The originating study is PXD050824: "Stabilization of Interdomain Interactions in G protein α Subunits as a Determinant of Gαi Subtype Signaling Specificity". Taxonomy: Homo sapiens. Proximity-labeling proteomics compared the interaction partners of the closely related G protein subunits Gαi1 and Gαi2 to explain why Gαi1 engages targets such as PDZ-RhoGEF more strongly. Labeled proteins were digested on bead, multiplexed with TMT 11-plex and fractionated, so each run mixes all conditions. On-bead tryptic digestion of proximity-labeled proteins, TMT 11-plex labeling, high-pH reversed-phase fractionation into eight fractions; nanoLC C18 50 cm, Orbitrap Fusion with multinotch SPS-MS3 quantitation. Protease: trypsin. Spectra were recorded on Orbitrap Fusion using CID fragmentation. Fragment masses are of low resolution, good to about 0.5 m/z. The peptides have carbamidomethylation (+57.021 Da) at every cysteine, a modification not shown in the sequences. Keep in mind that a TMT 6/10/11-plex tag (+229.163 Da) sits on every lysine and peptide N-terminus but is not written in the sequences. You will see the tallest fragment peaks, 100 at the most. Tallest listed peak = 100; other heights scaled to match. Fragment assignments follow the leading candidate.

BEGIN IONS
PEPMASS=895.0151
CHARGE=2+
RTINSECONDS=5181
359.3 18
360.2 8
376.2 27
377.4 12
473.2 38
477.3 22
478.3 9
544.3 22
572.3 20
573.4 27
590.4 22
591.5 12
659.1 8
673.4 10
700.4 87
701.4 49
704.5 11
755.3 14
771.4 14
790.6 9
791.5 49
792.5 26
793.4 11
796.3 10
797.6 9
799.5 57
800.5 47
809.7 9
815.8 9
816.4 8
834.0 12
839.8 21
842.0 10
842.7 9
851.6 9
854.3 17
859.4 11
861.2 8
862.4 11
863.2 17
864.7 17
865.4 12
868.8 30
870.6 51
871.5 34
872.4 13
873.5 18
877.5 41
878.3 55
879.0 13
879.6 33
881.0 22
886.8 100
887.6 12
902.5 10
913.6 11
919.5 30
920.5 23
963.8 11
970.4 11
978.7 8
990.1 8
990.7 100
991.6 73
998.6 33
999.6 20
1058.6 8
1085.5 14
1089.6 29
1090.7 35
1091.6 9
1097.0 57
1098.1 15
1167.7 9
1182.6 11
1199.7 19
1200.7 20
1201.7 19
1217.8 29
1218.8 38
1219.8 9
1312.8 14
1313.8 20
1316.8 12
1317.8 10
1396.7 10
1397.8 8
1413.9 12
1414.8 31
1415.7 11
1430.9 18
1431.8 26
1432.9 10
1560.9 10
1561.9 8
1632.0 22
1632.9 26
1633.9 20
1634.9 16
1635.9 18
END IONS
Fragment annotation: 359.3 is b1 or y1-NH3, 376.2 is y1, 473.2 is b2, 477.3 is y2, 478.3 is y2 M+1, 544.3 is a3, 572.3 is b3, 590.4 is y3, 659.1 is y10++, 700.4 is b4, 701.4 is b4 M+1, 704.5 is y4, 771.4 is a5, 791.5 is y5, 792.5 is y5 M+1, 799.5 is b5, 870.6 is b6, 871.5 is b6 M+1, 886.8 is prec-NH3++, 902.5 is y6-NH3, 919.5 is y6, 990.7 is y7, 991.6 is y7 M+1, 998.6 is b7, 999.6 is b7 M+1, 1089.6 is y8, 1182.6 is b9-NH3, 1199.7 is b9 or y9-H2O, 1200.7 is y9-NH3, 1217.8 is y9, 1312.8 is b10, 1316.8 is y10, 1317.8 is y10 M+1, 1396.7 is b11-NH3, 1397.8 is b11-NH3 M+1, 1413.9 is b11 or y11-NH3, 1430.9 is y11
Proposed peptides:
- ENVQVAQSNLTK (0.99)
Modifications: only the fixed ones
Molecular formula: C71[13C]8H135N19[15N]2O25
Precursor mass error: +0.5 ppm
Cleavages seen: 11 of 11
Protein: Potassium voltage-gated channel subfamily KQT member 5 (KCNQ5, Q9NR82)
Organism: Homo sapiens
Observed mass: 1788.016 Da
Stretches of unproven order: none